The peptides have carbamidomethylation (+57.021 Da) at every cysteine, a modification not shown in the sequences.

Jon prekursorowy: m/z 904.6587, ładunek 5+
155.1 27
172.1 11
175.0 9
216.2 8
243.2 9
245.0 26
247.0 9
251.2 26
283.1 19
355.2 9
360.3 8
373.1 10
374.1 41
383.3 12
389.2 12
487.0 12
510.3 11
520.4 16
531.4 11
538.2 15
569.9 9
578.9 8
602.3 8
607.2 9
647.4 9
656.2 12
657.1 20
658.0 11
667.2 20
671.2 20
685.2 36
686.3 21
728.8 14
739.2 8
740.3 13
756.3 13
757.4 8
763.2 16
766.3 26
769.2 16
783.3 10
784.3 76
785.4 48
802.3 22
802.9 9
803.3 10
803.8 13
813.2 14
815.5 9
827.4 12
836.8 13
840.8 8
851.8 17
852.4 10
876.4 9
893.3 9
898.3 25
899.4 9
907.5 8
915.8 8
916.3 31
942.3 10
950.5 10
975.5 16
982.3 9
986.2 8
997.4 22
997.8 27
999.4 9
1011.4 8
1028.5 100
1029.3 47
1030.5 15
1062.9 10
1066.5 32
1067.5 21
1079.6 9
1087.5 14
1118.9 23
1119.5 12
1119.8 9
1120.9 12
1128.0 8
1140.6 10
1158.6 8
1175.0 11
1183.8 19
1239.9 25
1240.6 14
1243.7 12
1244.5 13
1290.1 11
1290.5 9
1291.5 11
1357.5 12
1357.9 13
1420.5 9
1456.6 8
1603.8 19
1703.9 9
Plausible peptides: {"LHTDAFVPGQPFELQFLVLEN[+0.9840]EYQVFVNSKPICQFAHR": "45%", "LHTDAFVPGQPFELQFLVLENEYQ[+0.9840]VFVNSKPICQFAHR": "35%", "LHTDAFVPGQPFELQFLVLENEYQVFVNSKPICQFAHR selected as M+1": "10%"}
Neutral mass: 4518.257 Da
Fragment matches, assuming the first:
* 175.0 = y1
* 383.3 = y3
* 1028.5 = y8
* 578.9 = y9++
* 1243.7 = y10
* 1456.6 = y12
* 728.8 = y12++
* 1603.8 = y13
* 916.3 = y15++
* 1240.6 = y20++
* 1290.1 = y21++
* 1420.5 = y23++
* 251.2 = b2
* 538.2 = b5
* 685.2 = b6
* 784.3 = b7
* 1066.5 = b10
* 840.8 = b15++
* 1011.4 = y8-NH3
* 510.3 = a5
* 756.3 = a7
* 686.3 = b6 M+1
* 785.4 = b7 M+1
* 1029.3 = y8 M+1
* 1067.5 = b10 M+1

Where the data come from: Protease used: trypsin. Spectra were acquired by HCD fragmentation. Fragment tolerance: 0.5 m/z.